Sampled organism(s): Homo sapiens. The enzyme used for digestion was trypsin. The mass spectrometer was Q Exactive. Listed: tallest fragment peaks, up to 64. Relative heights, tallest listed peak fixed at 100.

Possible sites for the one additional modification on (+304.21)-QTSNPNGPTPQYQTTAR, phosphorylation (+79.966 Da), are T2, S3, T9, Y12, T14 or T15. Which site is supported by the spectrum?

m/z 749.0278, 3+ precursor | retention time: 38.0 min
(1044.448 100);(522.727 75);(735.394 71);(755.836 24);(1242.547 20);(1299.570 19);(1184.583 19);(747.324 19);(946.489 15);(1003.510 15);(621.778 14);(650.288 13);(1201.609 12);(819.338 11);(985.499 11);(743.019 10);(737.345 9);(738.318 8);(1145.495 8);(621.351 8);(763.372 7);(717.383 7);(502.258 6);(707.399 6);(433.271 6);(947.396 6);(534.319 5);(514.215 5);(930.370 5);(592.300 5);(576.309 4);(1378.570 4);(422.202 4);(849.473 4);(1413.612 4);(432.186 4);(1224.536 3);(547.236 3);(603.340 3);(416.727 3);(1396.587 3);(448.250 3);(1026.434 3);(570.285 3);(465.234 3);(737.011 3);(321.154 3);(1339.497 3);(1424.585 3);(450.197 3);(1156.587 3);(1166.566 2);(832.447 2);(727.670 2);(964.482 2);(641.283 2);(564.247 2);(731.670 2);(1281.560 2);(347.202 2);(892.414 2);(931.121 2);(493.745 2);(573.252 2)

Fits Y12, not T14: y4 at 448.250 and y5 at 576.309. The observation of y8++ at 522.727, y6 at 819.338 and y8 at 1044.448 is consistent with Y12 and inconsistent with T9. Looking at y3 at 347.202, y4 at 448.250 and y5 at 576.309, the match is with Y12, not with T15. The site is Y12, that is, (+304.21)-QTSNPNGPTPQY(+79.97)QTTAR.

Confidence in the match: 99%
Peaks accounted for: 347.202 y3; 433.271 b1; 448.250 y4; 514.215 y8-NH3++; 522.727 y8++; 534.319 b2; 564.247 y9-H2O++; 573.252 y9++; 576.309 y5; 603.340 b3-H2O; 621.351 b3; 621.778 y10++; 641.283 y11-H2O++; 650.288 y11++; 707.399 a4; 717.383 b4-H2O; 735.394 b4; 743.019 parent-H2O+++; 747.324 y13-NH3++; 755.836 y13++; 819.338 y6; 832.447 b5; 930.370 y7-NH3; 946.489 b6; 947.396 y7; 985.499 b7-H2O; 1003.510 b7; 1026.434 y8-H2O; 1044.448 y8; 1145.495 y9; 1184.583 b9-NH3; 1201.609 b9; 1224.536 y10-H2O; 1242.547 y10; 1281.560 y11-H2O; 1299.570 y11; 1396.587 y12-NH3; 1413.612 y12